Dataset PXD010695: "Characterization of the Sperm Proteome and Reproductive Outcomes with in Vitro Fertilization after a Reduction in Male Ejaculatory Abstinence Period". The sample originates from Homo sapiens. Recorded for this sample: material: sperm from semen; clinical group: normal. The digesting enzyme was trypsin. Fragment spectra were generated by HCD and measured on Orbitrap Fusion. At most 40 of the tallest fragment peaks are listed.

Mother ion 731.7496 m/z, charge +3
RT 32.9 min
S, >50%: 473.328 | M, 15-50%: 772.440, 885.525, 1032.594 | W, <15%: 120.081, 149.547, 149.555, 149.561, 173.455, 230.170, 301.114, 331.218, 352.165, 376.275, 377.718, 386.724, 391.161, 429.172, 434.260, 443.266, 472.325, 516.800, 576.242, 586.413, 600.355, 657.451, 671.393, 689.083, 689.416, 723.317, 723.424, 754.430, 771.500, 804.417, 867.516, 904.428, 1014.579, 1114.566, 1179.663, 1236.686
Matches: {"(+229.16)-TPTAATIFFGADNAIPK(+229.16)": 0.99}
Calculated mass: 2192.2247 Da; Intensity explained: 72%; Source protein: Calcium-binding and spermatid-specific protein 1 (CABS1, Q96KC9); Organism: Homo sapiens; Order not fixed by the main ion series: P2-A4, A11-D12
Fragment matches: 376.275: y1+, 473.328: y2+, 586.413: y3+, 657.451: y4+, 771.500: y5+, 1014.579: y8+, 331.218: b1+, 600.355: b4+, 671.393: b5+, 772.440: b6+, 885.525: b7+, 1032.594: b8+, 1179.663: b9+, 1236.686: b10+, 754.430: b6-H2O+, 867.516: b7-H2O+, 301.114: internal ADN, 352.165: internal FFG, 391.161: internal FGAD, 120.081: immonium F, 230.170: cleaved tag